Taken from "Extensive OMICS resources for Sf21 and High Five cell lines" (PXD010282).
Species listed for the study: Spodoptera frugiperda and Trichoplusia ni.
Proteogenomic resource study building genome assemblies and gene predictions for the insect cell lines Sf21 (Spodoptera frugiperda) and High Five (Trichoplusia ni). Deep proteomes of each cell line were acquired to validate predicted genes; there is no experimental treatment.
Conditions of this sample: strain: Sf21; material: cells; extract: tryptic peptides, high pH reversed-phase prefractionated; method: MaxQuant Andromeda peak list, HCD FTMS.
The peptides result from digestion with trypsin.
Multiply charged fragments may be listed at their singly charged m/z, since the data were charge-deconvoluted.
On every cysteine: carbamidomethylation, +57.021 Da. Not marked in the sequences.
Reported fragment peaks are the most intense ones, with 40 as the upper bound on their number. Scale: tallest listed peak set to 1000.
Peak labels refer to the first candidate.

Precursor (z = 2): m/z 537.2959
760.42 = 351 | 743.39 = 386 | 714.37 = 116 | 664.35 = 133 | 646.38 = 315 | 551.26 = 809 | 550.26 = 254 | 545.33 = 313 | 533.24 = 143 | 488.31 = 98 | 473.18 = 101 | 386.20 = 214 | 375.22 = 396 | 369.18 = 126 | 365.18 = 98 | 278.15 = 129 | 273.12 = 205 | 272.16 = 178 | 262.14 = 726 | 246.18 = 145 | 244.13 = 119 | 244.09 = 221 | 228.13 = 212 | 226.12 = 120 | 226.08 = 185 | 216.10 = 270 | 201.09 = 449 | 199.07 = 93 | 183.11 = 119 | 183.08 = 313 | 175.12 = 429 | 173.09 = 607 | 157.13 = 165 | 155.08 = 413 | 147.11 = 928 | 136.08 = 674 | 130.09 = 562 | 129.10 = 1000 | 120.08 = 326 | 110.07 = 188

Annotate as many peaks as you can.
129.10 is y1-H2O | 147.11 is y1 | 262.14 is y2 | 173.09 is a2 | 130.09 is y1-NH3 | 201.09 is b2 | 375.22 is y3 | 743.39 is y7-NH3 | 760.42 is y7 | 646.38 is y6 | 183.08 is b2-H2O | 545.33 is y5 | 216.10 is internal NT | 386.20 is internal LNTG | 228.13 is internal LN | 273.12 is internal NTG | 272.16 is internal TGL | 244.13 is y2-H2O | 488.31 is y4

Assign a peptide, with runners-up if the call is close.
EALNTGLIDK (confidence 0.99)

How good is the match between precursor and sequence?
Against the calculated m/z of 537.2955, the error is +0.8 ppm.

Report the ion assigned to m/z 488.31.
m/z 488.31 is labelled y4, which refers to the last 4 residues (LIDK), charge 1+.